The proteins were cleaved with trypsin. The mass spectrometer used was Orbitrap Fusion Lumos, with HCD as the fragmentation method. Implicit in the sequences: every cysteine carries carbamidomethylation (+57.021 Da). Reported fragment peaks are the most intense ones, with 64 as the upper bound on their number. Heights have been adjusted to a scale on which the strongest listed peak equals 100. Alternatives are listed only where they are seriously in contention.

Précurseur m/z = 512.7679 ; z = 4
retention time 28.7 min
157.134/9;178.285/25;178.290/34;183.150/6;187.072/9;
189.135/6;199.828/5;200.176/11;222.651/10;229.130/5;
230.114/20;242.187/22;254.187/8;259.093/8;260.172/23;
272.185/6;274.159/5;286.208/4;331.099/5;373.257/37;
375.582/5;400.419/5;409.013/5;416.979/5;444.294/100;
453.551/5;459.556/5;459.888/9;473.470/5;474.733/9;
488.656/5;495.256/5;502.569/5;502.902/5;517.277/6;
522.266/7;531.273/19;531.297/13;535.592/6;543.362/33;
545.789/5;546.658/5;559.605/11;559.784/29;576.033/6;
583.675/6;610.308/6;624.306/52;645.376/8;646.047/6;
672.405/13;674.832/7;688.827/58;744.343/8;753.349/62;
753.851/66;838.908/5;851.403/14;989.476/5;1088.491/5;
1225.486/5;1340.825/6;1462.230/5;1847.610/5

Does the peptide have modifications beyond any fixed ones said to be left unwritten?
Yes, methylation on R20.

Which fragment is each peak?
[(189.14, "y1 +R[Methyl]"), (260.17, "y2 +A"), (373.26, "y3 +L"), (444.29, "y4 +A"), (222.65, "y4^2"), (543.36, "y5 +V"), (272.19, "y5^2"), (672.41, "y6 +E"), (851.40, "b9"), (474.73, "b10^2 +P"), (531.27, "b11^2 +L"), (559.78, "b12^2 +G"), (624.31, "b13^2 +E"), (688.83, "b14^2 +E"), (459.56, "b14^3"), (753.35, "b15^2 +E"), (502.57, "b15^3"), (535.59, "b16^3 +V"), (522.27, "b11-18^2"), (744.34, "b15-18^2"), (187.07, "GE internal"), (259.09, "EE internal"), (502.90, "b15^3 M+1"), (753.85, "b15^2 M+1")]

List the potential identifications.
AGKEEAHGAPLGEEEVALAR[Methyl] (confidence 90%)

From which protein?
Transketolase 2 (tktB, P33570), residues 254 to 273.